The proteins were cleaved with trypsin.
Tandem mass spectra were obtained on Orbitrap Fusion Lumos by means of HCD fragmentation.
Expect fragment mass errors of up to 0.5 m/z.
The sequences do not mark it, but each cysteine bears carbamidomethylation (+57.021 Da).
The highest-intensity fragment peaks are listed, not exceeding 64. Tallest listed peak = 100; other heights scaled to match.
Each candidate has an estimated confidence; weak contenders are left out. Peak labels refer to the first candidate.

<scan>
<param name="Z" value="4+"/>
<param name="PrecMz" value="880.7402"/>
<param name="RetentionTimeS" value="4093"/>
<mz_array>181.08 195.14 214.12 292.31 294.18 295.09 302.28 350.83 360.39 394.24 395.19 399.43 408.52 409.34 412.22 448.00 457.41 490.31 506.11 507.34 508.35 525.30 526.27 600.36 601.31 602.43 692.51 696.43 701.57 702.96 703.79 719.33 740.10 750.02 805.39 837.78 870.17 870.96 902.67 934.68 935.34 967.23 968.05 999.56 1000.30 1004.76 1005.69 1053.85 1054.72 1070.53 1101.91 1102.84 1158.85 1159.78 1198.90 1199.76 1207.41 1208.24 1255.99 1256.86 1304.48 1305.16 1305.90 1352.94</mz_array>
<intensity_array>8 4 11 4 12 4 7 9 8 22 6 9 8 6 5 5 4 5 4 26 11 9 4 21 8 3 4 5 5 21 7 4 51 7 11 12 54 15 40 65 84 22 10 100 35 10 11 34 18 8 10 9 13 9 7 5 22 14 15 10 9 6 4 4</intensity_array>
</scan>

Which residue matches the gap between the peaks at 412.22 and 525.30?
They sit 113.08 apart, and that matches leucine or isoleucine (L/I) (residue mass 113.08).

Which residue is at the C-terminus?
K, that is, lysine.

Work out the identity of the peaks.
y5: 600.36
y19++: 1053.85
y19+++: 702.96
y21++: 1158.85
y22++: 1207.41
y23++: 1255.99
y23+++: 837.78
y24++: 1304.48
y24+++: 870.17
y25++: 1352.94
y26+++: 934.68
y27+++: 967.23
y28+++: 999.56
b2: 214.12
b4: 412.22
b5: 525.30
b7: 719.33
b3-NH3: 294.18
b4-H2O: 394.24
b5-H2O: 507.34
b7-H2O: 701.57
y22+++ or b16++: 805.39
b5-H2O M+1: 508.35
b5 M+1: 526.27
y5 M+1: 601.31

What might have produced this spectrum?
1. VNPTIPPPPPPPPLPPPQHITGPKPLQDPEVQK 99%

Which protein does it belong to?
Rho guanine nucleotide exchange factor 11 (Arhgef11, Q3U048), residues 144 to 176.

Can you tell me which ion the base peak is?
m/z 999.56, ion y28+++, the last 28 residues (PPPPPPPPLPPPQHITGPKPLQDPEVQK), charge 3+.

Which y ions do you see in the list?
y5, y19, y21, y22, y23, y24, y25, y26, y27 and y28.